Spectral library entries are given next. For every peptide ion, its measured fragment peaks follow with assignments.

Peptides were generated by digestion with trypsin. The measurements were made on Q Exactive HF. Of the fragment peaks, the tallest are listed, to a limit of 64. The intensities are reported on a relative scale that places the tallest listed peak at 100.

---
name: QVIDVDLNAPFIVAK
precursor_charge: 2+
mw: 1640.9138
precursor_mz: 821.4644
mz_array: [120.081, 129.103, 130.086, 136.076, 138.091, 147.113, 155.118, 173.128, 182.129, 183.113, 185.165, 187.108, 200.139, 201.087, 201.124, 210.124, 211.108, 215.103, 215.139, 216.098, 217.134, 218.150, 228.134, 229.118, 235.118, 244.166, 245.128, 296.197, 315.201, 317.218, 323.208, 324.191, 328.185, 330.129, 341.219, 343.158, 358.213, 411.222, 414.198, 430.300, 438.237, 439.219, 443.212, 456.246, 457.281, 528.319, 537.300, 543.290, 623.352, 628.292, 652.327, 674.423, 745.465, 859.506, 879.453, 950.487, 951.503, 972.578, 1087.609, 1186.677, 1301.714, 1302.715, 1414.777, 1415.805]
intensity_array: [10, 17, 10, 14, 5, 17, 9, 37, 24, 56, 5, 13, 100, 5, 24, 31, 9, 6, 11, 5, 5, 21, 63, 32, 4, 12, 21, 8, 7, 23, 10, 12, 5, 10, 11, 10, 26, 5, 12, 10, 17, 27, 11, 6, 10, 10, 5, 4, 17, 13, 10, 50, 20, 18, 5, 14, 12, 14, 18, 5, 11, 12, 6, 9]
ion: ["imm. F", "y1-H2O", "y1-NH3", null, null, "y1", null, null, null, null, null, "int. DV-CO", "a2", null, "y2-NH3", "b2-H2O", "b2-NH3", "int. DV", null, null, "int. PF-CO", "y2", "b2", "int. ID", null, null, "int. PF", null, null, "y3", "b3-H2O", "b3-NH3", "int. VID", "int. DVD", "b3", "int. DLN", "int. PFI", null, "int. DLNA", "y4", "b4-H2O", "b4-NH3", "int. IDVD", "b4", "int. PFIV", "int. PFIVA", "b5-H2O", null, null, null, "b6-H2O", "y6", "y7", "y8", "b8-H2O", "b9-H2O", "b9-H2O iso1", "y9", "y10", "y11", "y12", "y12 iso1", "y13", null]
Estimated confidence: 0.99

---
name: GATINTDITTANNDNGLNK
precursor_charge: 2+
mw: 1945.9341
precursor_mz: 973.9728
mz_array: [136.075, 147.112, 161.343, 175.119, 185.092, 187.144, 212.103, 215.138, 216.097, 230.113, 252.607, 259.358, 261.157, 297.190, 315.201, 325.184, 431.258, 500.974, 510.211, 523.250, 541.252, 545.305, 611.246, 713.320, 742.360, 759.313, 774.388, 787.312, 810.343, 871.386, 888.408, 959.445, 1051.477, 1060.494, 1144.512, 1161.561, 1274.630, 1389.643, 1605.749]
intensity_array: [13, 15, 10, 20, 11, 22, 71, 13, 14, 100, 12, 10, 16, 11, 13, 49, 39, 12, 11, 13, 12, 12, 12, 19, 13, 15, 15, 60, 11, 15, 75, 22, 13, 57, 18, 73, 16, 22, 16]
ion: [null, "y1", null, null, null, "int. TI-CO", "b3-H2O", "int. TI", "int. NT", "b3", null, null, "y2", null, null, "b4-H2O", "y4", null, null, null, "b6-NH3", "y5", null, null, null, null, "y7", null, null, "y8-NH3", "y8", "y9", null, "y10", "y11-NH3", "y11", "y12", "y13", null]
Estimated confidence: 0.99

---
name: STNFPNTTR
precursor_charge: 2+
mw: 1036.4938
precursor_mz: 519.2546
mz_array: [72.081, 73.047, 74.061, 84.045, 84.081, 86.097, 87.056, 88.040, 91.058, 98.060, 101.071, 102.055, 110.072, 116.071, 120.081, 129.103, 130.086, 136.076, 143.082, 143.118, 143.705, 147.113, 149.045, 158.093, 161.092, 167.055, 169.060, 171.076, 175.119, 189.087, 212.103, 216.097, 217.097, 219.079, 221.082, 223.063, 225.042, 234.123, 239.095, 262.118, 276.167, 281.051, 285.119, 294.658, 299.062, 300.061, 313.150, 344.976, 352.402, 355.066, 359.028, 377.209, 404.192, 415.038, 474.227, 491.257, 510.263, 571.281, 588.309, 735.378, 791.398, 832.393, 849.427, 850.410]
intensity_array: [11, 8, 4, 8, 7, 22, 35, 2, 13, 2, 5, 2, 4, 17, 8, 8, 2, 10, 12, 2, 1, 5, 15, 1, 16, 30, 2, 16, 13, 13, 4, 4, 2, 4, 2, 3, 2, 17, 10, 1, 2, 11, 11, 5, 100, 5, 4, 22, 2, 1, 13, 1, 1, 10, 2, 8, 1, 7, 77, 13, 1, 5, 14, 6]
ion: [null, null, "imm. T", null, null, null, "imm. N", null, null, null, null, null, null, null, "imm. F", null, null, null, null, null, null, null, null, "y1-NH3", "a2", null, null, "b2-H2O", "y1", "b2", null, null, null, null, null, null, null, null, null, null, "y2", null, "b3-H2O", "y5^2", null, null, "int. PNT", null, null, null, null, null, null, null, "y4-NH3", "y4", null, "y5-NH3", "y5", "y6", null, "y7-NH3", "y7", null]
Estimated confidence: 0.99

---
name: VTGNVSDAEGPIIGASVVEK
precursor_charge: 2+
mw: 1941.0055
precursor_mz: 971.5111
mz_array: [136.075, 147.113, 147.421, 159.077, 169.097, 172.071, 173.128, 175.119, 187.108, 189.244, 201.122, 210.877, 214.118, 226.118, 229.118, 240.133, 242.757, 255.170, 258.144, 268.166, 271.140, 273.119, 276.155, 295.705, 315.166, 327.165, 344.191, 354.176, 355.158, 372.186, 375.222, 396.218, 397.208, 426.235, 443.256, 454.225, 471.253, 474.291, 561.322, 632.365, 670.305, 689.383, 783.381, 790.374, 802.461, 1012.594, 1069.624, 1071.613, 1198.657, 1269.695, 1384.732, 1385.725, 1453.766, 1471.785, 1472.769]
intensity_array: [8, 11, 7, 11, 9, 26, 32, 23, 7, 9, 45, 40, 7, 10, 8, 27, 6, 8, 24, 7, 7, 61, 15, 6, 9, 35, 32, 8, 8, 100, 30, 6, 7, 53, 10, 23, 25, 9, 38, 10, 9, 99, 8, 11, 41, 48, 88, 10, 27, 28, 9, 10, 8, 52, 48]
ion: [null, "y1", null, "int. TG", "int. VS-H2O", "int. GN", "a2", null, "int. VS", null, "b2", null, "int. NV", null, "int. VE", "b3-H2O", null, null, "b3", "int. GPI", "int. GNV", "int. TGN", "y2", null, "int. GASV", null, "a4", "b4-H2O", "b4-NH3", "b4", "y3", null, "int. EGPI", null, "a5", "b5-NH3", "b5", "y4", "y5", "y6", null, "y7", null, null, "y8", "y10", "y11", null, "y12", "y13", "y14", "y14 iso1", "y15-H2O", "y15", "y15 iso1"]
Estimated confidence: 0.99

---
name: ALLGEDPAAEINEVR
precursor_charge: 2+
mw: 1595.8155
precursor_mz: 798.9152
mz_array: [110.071, 120.080, 129.065, 129.102, 130.087, 136.075, 143.118, 144.081, 147.112, 153.348, 157.133, 169.097, 169.133, 171.092, 171.112, 173.127, 174.160, 175.119, 185.128, 185.164, 187.071, 197.128, 199.180, 201.123, 211.280, 213.087, 213.159, 226.118, 227.175, 228.133, 229.119, 230.112, 240.097, 240.132, 243.133, 244.092, 245.075, 258.107, 274.186, 284.012, 296.195, 298.212, 299.170, 300.153, 302.098, 324.472, 339.165, 357.178, 415.180, 457.251, 499.765, 500.252, 517.269, 529.328, 557.370, 630.352, 631.342, 759.396, 830.432, 879.519, 901.465, 998.524, 1113.553, 1299.609]
intensity_array: [5, 17, 3, 18, 5, 24, 3, 3, 6, 3, 30, 4, 11, 3, 15, 3, 3, 19, 43, 4, 5, 12, 4, 4, 17, 4, 3, 4, 3, 3, 3, 4, 5, 4, 3, 4, 3, 5, 10, 3, 4, 4, 3, 6, 6, 3, 9, 3, 16, 3, 12, 4, 4, 3, 4, 12, 4, 5, 17, 15, 10, 100, 22, 30]
ion: [null, null, null, null, null, null, "int. LG-CO", null, null, null, "a2", "int. PA", null, null, "int. LG", null, null, "y1", "b2", null, "int. GE", null, "int. LL-CO", "int. EV-CO", null, "int. DP", null, null, "int. LL", "int. IN", "int. EV", null, null, "int. PAA", "int. EI", "int. NE", "int. ED", null, "y2", null, null, "b3", null, "int. LGE", "int. GED", null, "int. EIN-H2O", "int. EIN", "int. LGED", null, "y9^2", "y4-NH3", "y4", null, null, "y5", null, "y6", "y7", null, "y8", "y9", "y10", "y12"]
Estimated confidence: 0.99

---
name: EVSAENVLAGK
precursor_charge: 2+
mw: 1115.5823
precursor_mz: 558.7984
mz_array: [84.045, 84.081, 86.097, 87.056, 102.055, 129.102, 130.086, 131.082, 138.091, 147.113, 156.102, 157.061, 159.076, 173.092, 183.113, 186.124, 187.107, 201.087, 201.123, 203.066, 204.134, 211.107, 211.506, 214.118, 226.083, 229.118, 244.093, 270.145, 275.171, 280.129, 288.119, 298.139, 315.129, 323.171, 325.150, 327.202, 341.180, 343.163, 351.165, 369.175, 386.202, 388.255, 398.238, 402.160, 414.195, 438.234, 473.232, 483.219, 484.202, 487.325, 498.217, 501.230, 527.278, 601.366, 614.316, 672.377, 711.323, 712.392, 713.383, 730.409, 801.450, 802.444, 870.467, 888.476]
intensity_array: [5, 5, 9, 3, 11, 9, 3, 18, 4, 8, 7, 1, 13, 3, 45, 7, 3, 6, 100, 1, 27, 14, 2, 5, 2, 15, 7, 2, 35, 8, 4, 15, 4, 9, 6, 4, 1, 7, 6, 6, 2, 28, 3, 6, 4, 1, 5, 2, 5, 7, 2, 11, 1, 14, 3, 2, 4, 4, 3, 18, 8, 3, 1, 23]
ion: ["imm. E-H2O", "imm. K-NH3", "imm. L/I", "imm. N", "a1", "y1-H2O", "y1-NH3", "int. SA-CO", null, "y1", null, null, "int. SA", "int. AE-CO", null, "y2-H2O", "y2-NH3", "int. AE", "a2", null, "y2", "b2-H2O", null, "int. NV", "int. EN-H2O", "b2", "int. EN", null, "y3", null, "int. SAE", "b3-H2O", "int. AEN", null, "int. ENV-H2O", "int. NVL", null, "int. ENV", null, "b4-H2O", null, "y4", "int. NVLA", "int. SAEN", "int. AENV", null, null, null, null, "y5", "b5-H2O", null, null, "y6", null, null, null, "y7-H2O", "y7-NH3", "y7", "y8", "y8 iso1", "y9-H2O", "y9"]
Estimated confidence: 0.99